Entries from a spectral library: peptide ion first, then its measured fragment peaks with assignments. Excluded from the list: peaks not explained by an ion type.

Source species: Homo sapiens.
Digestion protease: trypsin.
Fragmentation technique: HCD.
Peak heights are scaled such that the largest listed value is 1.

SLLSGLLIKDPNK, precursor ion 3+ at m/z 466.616
mz 129.102 intensity 0.22 y1-H2O
mz 130.086 intensity 0.07 y1-NH3
mz 147.113 intensity 0.11 y1
mz 173.128 intensity 1.00 a2
mz 183.113 intensity 0.04 b2-H2O
mz 201.123 intensity 0.31 b2
mz 212.103 intensity 0.07 internal-PN
mz 240.134 intensity 0.08 internal-LSG-H2O
mz 258.144 intensity 0.17 internal-LSG
mz 261.156 intensity 0.05 y2
mz 341.181 intensity 0.04 y3-NH3
mz 358.208 intensity 0.36 y3
mz 371.229 intensity 0.11 internal-LLSG
mz 473.234 intensity 0.06 y4
mz 499.308 intensity 0.04 y9(2+)
mz 542.822 intensity 0.11 y10(2+)
mz 599.361 intensity 0.10 y11(2+)
mz 601.330 intensity 0.08 y5
mz 714.413 intensity 0.11 y6
mz 827.499 intensity 0.12 y7
mz 997.601 intensity 0.04 y9
Probability: 0.99

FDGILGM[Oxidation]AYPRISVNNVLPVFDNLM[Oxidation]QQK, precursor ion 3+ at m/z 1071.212
mz 120.081 intensity 0.21 imm F
mz 129.102 intensity 0.08 y1-H2O
mz 147.113 intensity 0.06 y1
mz 169.133 intensity 0.16 internal-PV-CO
mz 197.128 intensity 0.15 internal-PV
mz 229.093 intensity 0.06 internal-NN
mz 263.102 intensity 0.10 b2
mz 286.139 intensity 0.12 internal-DGI
mz 320.123 intensity 0.36 b3
mz 328.161 intensity 0.09 internal-VNN
mz 399.225 intensity 0.08 internal-DGIL
mz 405.213 intensity 0.32 a4
mz 433.207 intensity 0.22 b4
mz 518.298 intensity 0.10 a5
mz 546.293 intensity 0.06 b5
mz 550.264 intensity 0.10 y4
mz 618.308 intensity 0.26 y10(2+)
mz 674.847 intensity 0.09 y11(2+)
mz 686.351 intensity 0.08 b7-CH4SO
mz 777.388 intensity 0.19 y6
mz 821.382 intensity 0.06 b8
mz 882.939 intensity 0.18 b16(2+)
mz 892.417 intensity 0.12 y7
mz 932.470 intensity 0.17 b17(2+)
mz 984.450 intensity 0.09 b9
mz 1039.487 intensity 0.25 y8
mz 1114.596 intensity 0.14 y19(2+)
mz 1138.564 intensity 0.07 y9
mz 1171.610 intensity 0.46 y10-CH4SO
mz 1219.586 intensity 0.11 b11-H2O
mz 1235.607 intensity 1.00 y10
mz 1301.674 intensity 0.12 y23-CH4SO(2+)
mz 1333.671 intensity 0.13 y23(2+)
mz 1348.690 intensity 0.19 y11
Probability: 0.99

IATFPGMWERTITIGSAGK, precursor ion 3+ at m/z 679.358
mz 102.055 intensity 0.10 imm E
mz 120.081 intensity 0.11 imm F
mz 129.102 intensity 0.09 y1-H2O
mz 130.086 intensity 0.03 y1-NH3
mz 147.112 intensity 0.05 y1
mz 155.081 intensity 0.04 internal-PG
mz 157.133 intensity 0.22 a2
mz 185.128 intensity 0.24 b2
mz 204.134 intensity 0.11 y2
mz 221.128 intensity 0.16 internal-TF-CO
mz 231.113 intensity 0.03 internal-TF-H2O
mz 249.123 intensity 0.03 internal-TF
mz 268.165 intensity 0.14 b3-H2O
mz 275.171 intensity 0.06 y3
mz 286.175 intensity 0.12 b3
mz 302.150 intensity 0.03 internal-FPG
mz 362.203 intensity 0.04 y4
mz 415.233 intensity 0.03 b4-H2O
mz 419.224 intensity 0.14 y5
mz 532.308 intensity 0.04 y6
mz 633.356 intensity 0.07 y7
mz 659.858 intensity 0.03 y12(2+)
mz 725.381 intensity 0.03 y13(2+)
mz 753.888 intensity 0.10 y14(2+)
mz 793.410 intensity 0.04 y15-H2O(2+)
mz 793.907 intensity 0.06 y15-NH3(2+)
mz 802.415 intensity 1.00 y15(2+)
mz 875.950 intensity 0.15 y16(2+)
mz 926.473 intensity 0.22 y17(2+)
mz 952.985 intensity 0.03 y18-H2O(2+)
mz 953.489 intensity 0.04 y18-H2O(2+) M+1
mz 961.990 intensity 0.14 y18(2+)
mz 1603.827 intensity 0.03 y15
Probability: 0.99